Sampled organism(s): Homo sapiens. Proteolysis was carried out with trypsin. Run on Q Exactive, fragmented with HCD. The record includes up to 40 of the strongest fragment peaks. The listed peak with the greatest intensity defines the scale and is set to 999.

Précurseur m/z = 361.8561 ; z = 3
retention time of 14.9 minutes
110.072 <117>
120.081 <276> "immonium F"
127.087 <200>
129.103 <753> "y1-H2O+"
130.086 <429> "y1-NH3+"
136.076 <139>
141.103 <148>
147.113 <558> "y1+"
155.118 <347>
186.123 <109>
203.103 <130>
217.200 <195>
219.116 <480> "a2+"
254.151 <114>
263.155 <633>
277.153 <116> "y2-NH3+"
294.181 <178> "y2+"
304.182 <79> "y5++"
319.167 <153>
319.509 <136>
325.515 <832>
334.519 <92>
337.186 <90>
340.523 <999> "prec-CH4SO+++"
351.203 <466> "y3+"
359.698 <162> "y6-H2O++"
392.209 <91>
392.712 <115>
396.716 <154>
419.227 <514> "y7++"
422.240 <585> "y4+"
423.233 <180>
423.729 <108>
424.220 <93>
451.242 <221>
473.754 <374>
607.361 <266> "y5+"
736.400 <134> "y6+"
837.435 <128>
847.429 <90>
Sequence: M[Oxidation]VTEK[Carbamidomethyl]AGFK (confidence 0.90)
Modifications: oxidation on M1 and carbamidomethylation on K5
Chemical formula: C47H78N12O15S
Calculated monoisotopic mass: 1082.5430 Da
Bond coverage: 7 of 8
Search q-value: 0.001
Source protein: Adenylosuccinate lyase (ADSL, P30566)
Precursor neutral mass: 1082.546 Da
Order taken from the database: M1-V2